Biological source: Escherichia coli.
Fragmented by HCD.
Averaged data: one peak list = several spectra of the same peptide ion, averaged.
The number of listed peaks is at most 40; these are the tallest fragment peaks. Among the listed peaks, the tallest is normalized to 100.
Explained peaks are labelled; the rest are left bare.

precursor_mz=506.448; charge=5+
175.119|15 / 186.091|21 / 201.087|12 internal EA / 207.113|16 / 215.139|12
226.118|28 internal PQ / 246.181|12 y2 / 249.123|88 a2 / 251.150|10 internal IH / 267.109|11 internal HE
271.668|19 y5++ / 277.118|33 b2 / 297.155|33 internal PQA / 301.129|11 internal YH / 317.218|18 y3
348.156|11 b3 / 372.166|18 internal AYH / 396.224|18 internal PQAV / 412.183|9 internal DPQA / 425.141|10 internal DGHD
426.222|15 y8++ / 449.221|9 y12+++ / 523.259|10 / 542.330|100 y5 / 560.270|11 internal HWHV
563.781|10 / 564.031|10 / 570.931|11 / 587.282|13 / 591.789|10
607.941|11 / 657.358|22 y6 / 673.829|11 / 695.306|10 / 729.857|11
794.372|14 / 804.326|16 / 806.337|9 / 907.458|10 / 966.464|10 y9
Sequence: FEAYHWHVIHEIDGHDPQAVK, 0.99
Elemental formula: C117H162N32O32
Calculated monoisotopic mass: 2527.2033 Da
Backbone bonds with an ion: 9 of 20
Protein's organism: Escherichia coli